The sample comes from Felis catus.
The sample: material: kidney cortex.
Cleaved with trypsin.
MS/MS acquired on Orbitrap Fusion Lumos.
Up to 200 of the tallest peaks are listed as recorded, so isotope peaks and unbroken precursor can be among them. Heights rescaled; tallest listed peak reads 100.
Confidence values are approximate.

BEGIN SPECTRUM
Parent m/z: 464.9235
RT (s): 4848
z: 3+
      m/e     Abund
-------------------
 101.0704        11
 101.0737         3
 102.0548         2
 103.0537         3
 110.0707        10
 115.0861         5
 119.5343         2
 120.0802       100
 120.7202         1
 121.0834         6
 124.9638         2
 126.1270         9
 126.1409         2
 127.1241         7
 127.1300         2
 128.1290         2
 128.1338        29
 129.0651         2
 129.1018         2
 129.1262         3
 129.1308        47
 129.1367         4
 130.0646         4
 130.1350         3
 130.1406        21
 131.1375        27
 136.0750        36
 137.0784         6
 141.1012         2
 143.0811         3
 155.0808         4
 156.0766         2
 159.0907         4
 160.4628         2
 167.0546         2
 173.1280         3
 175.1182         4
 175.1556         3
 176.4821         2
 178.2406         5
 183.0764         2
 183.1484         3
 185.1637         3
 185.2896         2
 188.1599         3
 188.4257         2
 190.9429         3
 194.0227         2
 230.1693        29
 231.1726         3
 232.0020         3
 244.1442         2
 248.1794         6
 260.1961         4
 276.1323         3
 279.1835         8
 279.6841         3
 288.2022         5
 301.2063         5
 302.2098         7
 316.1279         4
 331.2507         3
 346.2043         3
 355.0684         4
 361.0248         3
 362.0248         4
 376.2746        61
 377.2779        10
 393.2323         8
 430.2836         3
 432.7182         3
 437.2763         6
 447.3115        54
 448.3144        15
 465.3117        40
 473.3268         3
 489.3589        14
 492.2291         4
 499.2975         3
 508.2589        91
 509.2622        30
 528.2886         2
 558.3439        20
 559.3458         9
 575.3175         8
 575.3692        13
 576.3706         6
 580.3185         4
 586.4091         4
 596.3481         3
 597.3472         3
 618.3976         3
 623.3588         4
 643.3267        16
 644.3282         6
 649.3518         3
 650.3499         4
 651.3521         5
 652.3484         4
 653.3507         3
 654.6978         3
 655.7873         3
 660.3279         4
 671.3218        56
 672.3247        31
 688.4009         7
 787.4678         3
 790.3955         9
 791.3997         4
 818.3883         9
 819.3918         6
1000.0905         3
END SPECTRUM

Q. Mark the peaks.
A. Q immonium 101.07; F immonium 120.08; F immonium M+1 121.08; tag reporter 126.13; tag reporter 127.12; tag reporter 127.13; tag reporter 128.13; tag reporter 128.13; tag reporter 129.13; tag reporter 129.13; tag reporter 129.14; tag reporter 130.14; tag reporter 130.14; tag reporter 131.14; Y immonium 136.08; Y immonium M+1 137.08; cleaved tag 230.17; cleaved tag M+1 231.17; FQ internal 276.13; y1 376.27; y1 M+1 377.28; b1 393.23; y2-NH3 430.28; y2 447.31; y2 M+1 448.31; b2 508.26; b2 M+1 509.26; y3-NH3 558.34; y3-NH3 M+1 559.35; y3 575.37; y3 M+1 576.37; a3 643.33; a3 M+1 644.33; b3 671.32; b3 M+1 672.32; a4 790.40; a4 M+1 791.40; b4 818.39; b4 M+1 819.39

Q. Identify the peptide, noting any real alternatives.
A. {"[TMT6plex]-YDYFQAK[TMT6plex]": "very strong, 99%"}

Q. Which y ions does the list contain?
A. y1, y2 and y3.

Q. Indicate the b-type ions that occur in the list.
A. b1, b2, b3 and b4.

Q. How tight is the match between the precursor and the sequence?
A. Against the calculated m/z of 464.9236, the error is -0.3 ppm.

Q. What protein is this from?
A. PDZ domain-containing protein (PDZK1, A0ABI7ZKX1), residues 533 to 539.